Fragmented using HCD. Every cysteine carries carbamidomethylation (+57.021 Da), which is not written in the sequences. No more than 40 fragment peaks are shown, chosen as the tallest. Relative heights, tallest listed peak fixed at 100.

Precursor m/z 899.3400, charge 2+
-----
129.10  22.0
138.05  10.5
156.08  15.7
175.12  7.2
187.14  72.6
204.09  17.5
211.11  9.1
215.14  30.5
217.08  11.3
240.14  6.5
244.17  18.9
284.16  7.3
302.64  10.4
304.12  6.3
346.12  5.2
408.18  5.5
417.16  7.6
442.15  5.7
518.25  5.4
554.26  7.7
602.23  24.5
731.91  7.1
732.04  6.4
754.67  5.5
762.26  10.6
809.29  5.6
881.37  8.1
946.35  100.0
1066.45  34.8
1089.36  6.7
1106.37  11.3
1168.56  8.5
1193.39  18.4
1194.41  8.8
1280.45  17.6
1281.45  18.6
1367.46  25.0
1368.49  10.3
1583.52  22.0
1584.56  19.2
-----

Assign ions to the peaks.
156.08  y1 +H
417.16  y3 +TC
602.23  y5 +GQ
762.26  y6 +C
946.35  y8 +PS
1106.37  y9 +C
1193.39  y10 +S
1280.45  y11 +S
1367.46  y12 +S
1583.52  y14 +SE
215.14  b2 +TI
518.25  b5 +SES
1089.36  y9-NH3
284.16  b3-H2O
187.14  a2
217.08  int(SE)
1281.45  y11+i

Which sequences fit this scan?
TISESSSCPSCGQTCH (prob. 0.99)

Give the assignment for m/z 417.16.
m/z 417.16 is labelled y3, which refers to the last 3 residues (TCH), charge 1+.